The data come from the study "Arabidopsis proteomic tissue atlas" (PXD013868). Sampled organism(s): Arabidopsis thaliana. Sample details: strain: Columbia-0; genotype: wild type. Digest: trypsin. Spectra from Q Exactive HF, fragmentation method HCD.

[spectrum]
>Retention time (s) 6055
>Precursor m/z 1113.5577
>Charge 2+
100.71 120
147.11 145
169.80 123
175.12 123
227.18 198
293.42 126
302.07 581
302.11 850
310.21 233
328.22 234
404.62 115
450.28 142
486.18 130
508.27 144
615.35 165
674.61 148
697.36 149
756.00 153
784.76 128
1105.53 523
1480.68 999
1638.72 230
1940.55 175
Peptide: LITIFSAPDYPQFQATEER, very likely, 90%
PTMs: none
Chemical formula: C102H152N24O32
Cleavages seen: 6 of 18
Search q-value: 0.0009
Taxon: Arabidopsis thaliana
Precursor neutral mass: 2225.101 Da
Order not shown by the fragments: I4-F5, S6-A7, P8-Y10, P11-E18
Peak labels: y1 (175.12) | b2 (227.18) | b3-18 (310.21) | b3 (328.22) | y9 (1105.53) | y12 (1480.68) | y14 (1638.72)